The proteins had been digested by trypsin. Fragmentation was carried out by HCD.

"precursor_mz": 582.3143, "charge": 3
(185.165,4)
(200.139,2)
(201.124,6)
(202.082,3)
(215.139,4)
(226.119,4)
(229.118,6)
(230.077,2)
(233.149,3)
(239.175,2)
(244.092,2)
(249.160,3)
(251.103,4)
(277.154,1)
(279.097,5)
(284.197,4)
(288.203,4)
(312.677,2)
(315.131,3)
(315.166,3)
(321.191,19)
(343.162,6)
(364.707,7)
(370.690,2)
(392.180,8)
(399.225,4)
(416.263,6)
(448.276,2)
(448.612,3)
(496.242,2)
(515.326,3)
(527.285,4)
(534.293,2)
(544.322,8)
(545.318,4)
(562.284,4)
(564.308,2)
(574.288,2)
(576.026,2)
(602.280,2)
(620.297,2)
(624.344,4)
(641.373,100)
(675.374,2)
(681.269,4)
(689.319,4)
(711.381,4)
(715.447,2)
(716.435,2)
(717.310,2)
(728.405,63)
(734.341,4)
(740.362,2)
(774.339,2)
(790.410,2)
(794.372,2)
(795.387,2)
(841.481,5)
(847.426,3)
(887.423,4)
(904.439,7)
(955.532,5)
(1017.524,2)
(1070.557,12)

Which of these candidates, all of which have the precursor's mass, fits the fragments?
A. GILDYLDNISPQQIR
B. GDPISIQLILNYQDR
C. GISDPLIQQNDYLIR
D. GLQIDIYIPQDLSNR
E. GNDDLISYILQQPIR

A
Counting the matched b and y ions gives 17 for A, 1 for B, 1 for C, 1 for D and 3 for E.

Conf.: high
Assignments: 641.37 -> y5, 728.41 -> y6, 321.19 -> y5^2, 1070.56 -> y9, 544.32 -> y4, 392.18 -> int(LDY), 904.44 -> b8, 364.71 -> y6^2, 416.26 -> y3, 201.12 -> int(IS), 343.16 -> int(LDN), 229.12 -> int(LD), 955.53 -> y8, 841.48 -> y7, 279.10 -> int(DY), 284.20 -> b3, 562.28 -> b5, 288.20 -> y2, 251.10 -> int(DY-28), 226.12 -> int(PQ), 887.42 -> b8-17, 399.23 -> b4, 624.34 -> y5-17, 711.38 -> y6-17, 202.08 -> int(DN-28), 249.16 -> int(YL-28), 315.17 -> int(NIS), 230.08 -> int(DN), 675.37 -> b6, 790.41 -> b7, 312.68 -> y5-17^2, 534.29 -> a5, 1017.52 -> b9, 277.15 -> int(YL)